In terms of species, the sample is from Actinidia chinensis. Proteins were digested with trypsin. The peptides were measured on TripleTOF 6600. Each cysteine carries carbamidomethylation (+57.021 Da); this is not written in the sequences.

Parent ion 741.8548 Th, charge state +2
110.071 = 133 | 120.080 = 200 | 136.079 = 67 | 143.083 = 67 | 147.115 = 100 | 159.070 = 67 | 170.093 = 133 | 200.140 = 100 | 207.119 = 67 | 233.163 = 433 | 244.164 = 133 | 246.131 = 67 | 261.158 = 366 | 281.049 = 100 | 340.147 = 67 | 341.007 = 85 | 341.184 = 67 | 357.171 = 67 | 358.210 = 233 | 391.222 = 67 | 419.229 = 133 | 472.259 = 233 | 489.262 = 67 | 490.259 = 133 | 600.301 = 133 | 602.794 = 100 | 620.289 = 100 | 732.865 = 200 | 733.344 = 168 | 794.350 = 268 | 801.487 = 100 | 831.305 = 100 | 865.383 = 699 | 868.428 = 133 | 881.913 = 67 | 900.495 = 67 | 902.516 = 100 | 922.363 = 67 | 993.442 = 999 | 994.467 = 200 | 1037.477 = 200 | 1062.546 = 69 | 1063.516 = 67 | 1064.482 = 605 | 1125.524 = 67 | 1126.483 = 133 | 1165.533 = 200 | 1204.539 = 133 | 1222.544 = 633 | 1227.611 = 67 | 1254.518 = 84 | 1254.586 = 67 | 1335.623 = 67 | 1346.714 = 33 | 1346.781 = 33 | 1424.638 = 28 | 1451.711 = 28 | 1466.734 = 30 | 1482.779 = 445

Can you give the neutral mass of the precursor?
Neutral mass = 2 × (m/z − 1.00728) = 1481.695 Da.

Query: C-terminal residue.
Lysine (K)

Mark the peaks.
120.080  immonium F
143.083  AA internal
147.115  y1
233.163  a2
244.164  y2
261.158  b2
341.184  y3-NH3
358.210  y3
419.229  b4
472.259  b5-H2O
490.259  b5
620.289  y5
732.865  parent-H2O²⁺
733.344  parent-NH3²⁺
794.350  y7
865.383  y8
993.442  y10
994.467  b11
1064.482  y11
1125.524  b12
1165.533  y12
1204.539  y13-H2O
1222.544  y13
1335.623  y14

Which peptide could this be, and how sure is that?
FLGTAGAASSMMNPK 0.99

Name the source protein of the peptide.
Heat shock 70 protein (CEY00_Acc17793, A0A2R6QFT0), residues 47 to 61 (not unique: other genes encoding it, 1).

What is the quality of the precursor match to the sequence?
Expected m/z 741.8576; deviation -3.8 ppm.

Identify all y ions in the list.
y1, y2, y3, y5, y7, y8, y10, y11, y12, y13 and y14.